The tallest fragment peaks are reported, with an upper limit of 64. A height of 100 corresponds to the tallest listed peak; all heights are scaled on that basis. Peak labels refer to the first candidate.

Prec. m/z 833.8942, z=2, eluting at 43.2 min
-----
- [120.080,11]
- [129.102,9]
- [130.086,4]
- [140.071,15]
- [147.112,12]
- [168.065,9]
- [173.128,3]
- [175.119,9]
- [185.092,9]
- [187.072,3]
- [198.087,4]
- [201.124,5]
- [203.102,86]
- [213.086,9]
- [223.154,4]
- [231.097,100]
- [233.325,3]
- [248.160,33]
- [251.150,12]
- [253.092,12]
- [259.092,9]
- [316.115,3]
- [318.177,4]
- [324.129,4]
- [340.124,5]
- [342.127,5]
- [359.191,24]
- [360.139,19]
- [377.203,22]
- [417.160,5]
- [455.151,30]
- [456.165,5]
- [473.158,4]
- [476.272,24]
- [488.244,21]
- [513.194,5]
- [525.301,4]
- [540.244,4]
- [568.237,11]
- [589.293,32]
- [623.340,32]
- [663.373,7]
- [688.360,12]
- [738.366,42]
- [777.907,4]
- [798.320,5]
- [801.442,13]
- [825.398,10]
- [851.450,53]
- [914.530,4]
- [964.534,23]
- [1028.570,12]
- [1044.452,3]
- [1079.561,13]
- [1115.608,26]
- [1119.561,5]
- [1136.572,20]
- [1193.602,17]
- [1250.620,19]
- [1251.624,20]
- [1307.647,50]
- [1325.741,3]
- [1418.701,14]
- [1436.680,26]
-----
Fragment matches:
- 147.11: y1
- 248.16: y2
- 377.20: y3
- 476.27: y4
- 623.34: y5
- 738.37: y6
- 851.45: y7
- 964.53: y8
- 1079.56: y9
- 1136.57: y10
- 1193.60: y11
- 1250.62: y12
- 1307.65: y13
- 1436.68: y14
- 231.10: b2
- 360.14: b3
- 417.16: b4
- 1044.45: b11
- 129.10: y1-H2O
- 130.09: y1-NH3
- 359.19: y3-H2O
- 1119.56: y10-NH3
- 213.09: b2-H2O
- 342.13: b3-H2O
- 513.19: b6-H2O
- 798.32: b9-H2O
- 203.10: a2
- 187.07: internal EG
- 259.09: internal EE
- 316.12: internal EEG
- 120.08: imm. F
- 1251.62: y12 isotope
Assignment: TEEGGGGDILDFVETK
Assignment confidence: firm, 99%
Precursor mass error: +0.3 ppm
Share of listed intensity explained: 69%
Backbone bonds with an ion: 14 of 15
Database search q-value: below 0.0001
Protein: Prohibitin (NEZAVI_LOCUS15161, A0A9P0HR37)

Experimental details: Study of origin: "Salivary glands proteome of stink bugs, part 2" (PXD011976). Organism(s): Nezara viridula. The digest was prepared with trypsin. Source instrument: Q Exactive Plus.